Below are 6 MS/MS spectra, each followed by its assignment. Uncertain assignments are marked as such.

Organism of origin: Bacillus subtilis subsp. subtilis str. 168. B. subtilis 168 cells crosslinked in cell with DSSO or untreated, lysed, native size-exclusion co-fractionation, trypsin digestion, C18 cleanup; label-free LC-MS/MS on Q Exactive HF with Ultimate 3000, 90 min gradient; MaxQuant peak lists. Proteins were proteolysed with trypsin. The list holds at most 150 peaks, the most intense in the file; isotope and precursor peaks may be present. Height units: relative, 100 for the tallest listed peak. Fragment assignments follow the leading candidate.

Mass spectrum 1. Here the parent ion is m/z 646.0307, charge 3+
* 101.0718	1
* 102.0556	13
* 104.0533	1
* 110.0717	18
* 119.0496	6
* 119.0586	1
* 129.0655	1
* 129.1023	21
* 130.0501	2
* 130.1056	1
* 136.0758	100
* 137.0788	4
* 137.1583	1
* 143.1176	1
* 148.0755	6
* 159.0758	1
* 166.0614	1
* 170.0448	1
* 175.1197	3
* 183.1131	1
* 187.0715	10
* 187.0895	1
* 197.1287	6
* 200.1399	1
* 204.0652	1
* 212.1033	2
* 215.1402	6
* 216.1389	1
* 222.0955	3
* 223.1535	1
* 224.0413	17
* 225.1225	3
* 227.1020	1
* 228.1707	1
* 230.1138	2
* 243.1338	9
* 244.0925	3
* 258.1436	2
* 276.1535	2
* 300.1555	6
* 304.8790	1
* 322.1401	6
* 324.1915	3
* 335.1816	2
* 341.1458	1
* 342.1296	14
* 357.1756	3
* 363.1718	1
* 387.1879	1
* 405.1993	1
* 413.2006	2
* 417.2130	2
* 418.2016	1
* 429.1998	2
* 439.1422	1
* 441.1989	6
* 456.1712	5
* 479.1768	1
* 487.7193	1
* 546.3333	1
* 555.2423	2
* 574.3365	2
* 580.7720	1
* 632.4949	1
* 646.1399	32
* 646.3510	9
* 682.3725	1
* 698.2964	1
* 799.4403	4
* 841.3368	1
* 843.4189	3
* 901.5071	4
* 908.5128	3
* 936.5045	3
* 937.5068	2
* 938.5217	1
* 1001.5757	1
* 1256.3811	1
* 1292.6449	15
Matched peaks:
901.5071	y10+
225.1225	b2+ +[-17.0265]-QI
324.1915	b3+ +V
574.3365	b5+ +LH
799.4403	b8+ +PGA
936.5045	b9+ +H
129.1023	y1-H2O+
197.1287	a2+
908.5128	a9+
101.0718	imm. Q
102.0556	imm. E
110.0717	imm. H
130.1056	y1-H2O+ isotope
937.5068	b9+ isotope
Interpretation: [-17.0265]-QIVLHPGAHVGAGAEAGIKK [highly likely]

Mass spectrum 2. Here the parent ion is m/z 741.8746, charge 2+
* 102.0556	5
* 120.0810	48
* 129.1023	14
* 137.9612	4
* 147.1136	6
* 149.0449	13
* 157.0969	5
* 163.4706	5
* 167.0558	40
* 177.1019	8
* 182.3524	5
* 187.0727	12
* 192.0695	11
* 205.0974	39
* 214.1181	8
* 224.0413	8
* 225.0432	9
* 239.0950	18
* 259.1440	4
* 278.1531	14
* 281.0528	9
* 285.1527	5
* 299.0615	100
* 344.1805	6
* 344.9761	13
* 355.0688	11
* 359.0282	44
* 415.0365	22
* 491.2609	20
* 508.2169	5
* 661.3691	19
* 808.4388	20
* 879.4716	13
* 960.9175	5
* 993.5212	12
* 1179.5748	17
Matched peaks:
147.1136	y1+ +K
278.1531	y2+ +M
491.2609	y4+ +NV
661.3691	y6+ +GI
808.4388	y7+ +F
879.4716	y8+ +A
993.5212	y9+ +N
1179.5748	y11+ +GE
205.0974	b2+ +FG
129.1023	y1-H2O+
177.1019	a2+
214.1181	internal-GVG
102.0556	imm. E
120.0810	imm. F
Interpretation: FGVGENAFGINVMK [almost certain]

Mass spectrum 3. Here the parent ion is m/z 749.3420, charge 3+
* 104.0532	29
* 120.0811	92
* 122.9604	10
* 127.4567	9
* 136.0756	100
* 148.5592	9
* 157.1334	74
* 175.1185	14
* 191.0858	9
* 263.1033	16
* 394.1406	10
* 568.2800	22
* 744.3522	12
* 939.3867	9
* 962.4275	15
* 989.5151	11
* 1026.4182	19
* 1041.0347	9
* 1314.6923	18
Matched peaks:
175.1185	y1+ +R
939.3867	y7+
1026.4182	y8+ +S
568.2800	b6+
962.4275	y8-CH4SO+
104.0532	imm. M
120.0811	imm. F
136.0756	imm. Y
Interpretation: QGDPGITQFYLSM[+15.9949]EDELMR [about even]; QGDPGITQFYLSMEDELM[+15.9949]R [less likely]
The peaks do not settle the modification site.

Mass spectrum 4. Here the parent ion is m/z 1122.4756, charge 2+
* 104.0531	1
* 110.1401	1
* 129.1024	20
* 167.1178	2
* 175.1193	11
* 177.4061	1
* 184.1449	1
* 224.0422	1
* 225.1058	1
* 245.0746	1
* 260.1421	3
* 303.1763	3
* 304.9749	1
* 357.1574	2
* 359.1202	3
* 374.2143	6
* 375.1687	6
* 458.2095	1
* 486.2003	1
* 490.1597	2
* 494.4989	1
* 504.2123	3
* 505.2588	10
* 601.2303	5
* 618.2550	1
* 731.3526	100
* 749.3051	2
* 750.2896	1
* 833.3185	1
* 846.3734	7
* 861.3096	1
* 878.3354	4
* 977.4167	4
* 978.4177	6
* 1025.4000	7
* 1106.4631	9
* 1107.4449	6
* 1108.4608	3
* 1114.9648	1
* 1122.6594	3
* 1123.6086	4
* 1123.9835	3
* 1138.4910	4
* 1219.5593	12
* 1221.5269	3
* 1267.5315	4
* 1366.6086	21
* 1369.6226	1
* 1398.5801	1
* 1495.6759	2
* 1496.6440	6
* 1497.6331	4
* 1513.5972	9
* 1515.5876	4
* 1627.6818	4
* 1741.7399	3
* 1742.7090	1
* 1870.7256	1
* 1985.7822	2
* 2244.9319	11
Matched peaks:
175.1193	y1+ +R
303.1763	y2+ +Q
374.2143	y3+ +A
505.2588	y4+ +M
731.3526	y6+ +PE
846.3734	y7+ +D
977.4167	y8+ +M
1106.4631	y9+ +E
1219.5593	y10+ +L
1366.6086	y11+ +F
1495.6759	y12+ +E
260.1421	b2+ +KM
375.1687	b3+ +D
504.2123	b4+ +E
618.2550	b5+ +N
749.3051	b6+ +M
878.3354	b7+ +E
1025.4000	b8+ +F
1138.4910	b9+ +L
1267.5315	b10+ +E
1398.5801	b11+ +M
1513.5972	b12+ +D
1870.7256	b15+ +PEM
357.1574	b3-H2O+
486.2003	b4-H2O+
601.2303	b5-NH3+
861.3096	b7-NH3+
245.0746	internal-DE
359.1202	internal-DEN
490.1597	internal-MDEN
104.0531	imm. M
Interpretation: KMDENMEFLEMDPEMAQR [almost certain]

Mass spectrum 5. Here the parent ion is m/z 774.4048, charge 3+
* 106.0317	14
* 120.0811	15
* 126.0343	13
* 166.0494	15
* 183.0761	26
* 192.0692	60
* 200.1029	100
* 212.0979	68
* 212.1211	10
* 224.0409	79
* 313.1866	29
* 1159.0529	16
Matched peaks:
200.1029	b2+ +AQ
313.1866	b3+ +L
183.0761	b2-NH3+
120.0811	imm. F
Interpretation: AQLIDVREPNEFEGGHILGAR [about even]

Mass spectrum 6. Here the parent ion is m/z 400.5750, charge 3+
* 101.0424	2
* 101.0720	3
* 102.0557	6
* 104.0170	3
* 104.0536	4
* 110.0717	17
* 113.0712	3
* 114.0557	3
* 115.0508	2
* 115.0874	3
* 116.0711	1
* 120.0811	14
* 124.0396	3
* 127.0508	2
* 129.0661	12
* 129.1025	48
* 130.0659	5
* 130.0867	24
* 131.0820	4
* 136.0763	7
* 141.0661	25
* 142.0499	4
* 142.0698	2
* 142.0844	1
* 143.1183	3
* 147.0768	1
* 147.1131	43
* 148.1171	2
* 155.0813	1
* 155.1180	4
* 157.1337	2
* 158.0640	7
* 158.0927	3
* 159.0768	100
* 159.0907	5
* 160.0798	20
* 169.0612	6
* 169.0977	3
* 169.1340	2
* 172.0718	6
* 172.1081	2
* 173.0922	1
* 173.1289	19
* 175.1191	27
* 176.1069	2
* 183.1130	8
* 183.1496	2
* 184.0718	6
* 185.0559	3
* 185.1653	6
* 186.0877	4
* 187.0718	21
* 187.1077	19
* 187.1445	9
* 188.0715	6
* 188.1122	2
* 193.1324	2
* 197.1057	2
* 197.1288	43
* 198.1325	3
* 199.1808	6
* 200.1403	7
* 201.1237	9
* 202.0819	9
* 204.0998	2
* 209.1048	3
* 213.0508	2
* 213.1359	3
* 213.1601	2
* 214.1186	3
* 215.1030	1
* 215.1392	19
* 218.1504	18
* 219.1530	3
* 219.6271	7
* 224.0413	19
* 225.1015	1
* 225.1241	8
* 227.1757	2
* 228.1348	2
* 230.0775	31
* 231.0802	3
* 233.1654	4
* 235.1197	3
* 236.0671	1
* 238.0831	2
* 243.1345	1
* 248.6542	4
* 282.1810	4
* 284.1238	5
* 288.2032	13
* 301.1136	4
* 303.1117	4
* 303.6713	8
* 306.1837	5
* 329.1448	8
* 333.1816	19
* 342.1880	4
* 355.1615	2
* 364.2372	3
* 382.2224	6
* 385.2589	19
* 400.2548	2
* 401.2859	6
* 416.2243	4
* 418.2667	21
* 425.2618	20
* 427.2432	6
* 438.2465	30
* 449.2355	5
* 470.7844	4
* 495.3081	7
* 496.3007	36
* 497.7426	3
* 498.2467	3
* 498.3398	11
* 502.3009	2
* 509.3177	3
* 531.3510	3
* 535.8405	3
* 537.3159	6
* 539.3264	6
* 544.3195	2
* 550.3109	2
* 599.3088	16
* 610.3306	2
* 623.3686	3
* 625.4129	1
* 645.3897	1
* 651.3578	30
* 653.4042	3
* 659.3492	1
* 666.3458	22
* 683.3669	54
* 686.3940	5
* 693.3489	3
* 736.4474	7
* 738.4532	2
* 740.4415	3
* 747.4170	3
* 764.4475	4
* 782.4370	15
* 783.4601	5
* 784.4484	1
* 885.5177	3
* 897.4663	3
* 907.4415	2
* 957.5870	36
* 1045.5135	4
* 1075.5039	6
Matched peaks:
147.1131	y1+ +K
218.1504	y2+ +A
418.2667	y4+ +LS
531.3510	y5+ +L
645.3897	y6+ +N
957.5870	y9+ +GRV
535.8405	y10++ +I
243.1345	b2+ +EI
129.1025	y1-H2O+
130.0867	y1-NH3+
200.1403	y2-H2O+
201.1237	y2-NH3+
400.2548	y4-H2O+
470.7844	y9-NH3++
225.1241	b2-H2O+
438.2465	b4-H2O+
219.6271	b4-H2O++
537.3159	b5-H2O+
651.3578	b6-H2O+
764.4475	b7-H2O+
102.0557	a1+
215.1392	a2+
427.2432	internal-GRVN
148.1171	y1+ isotope
219.1530	y2+ isotope
Interpretation: EIGRVNLLSAK [almost certain]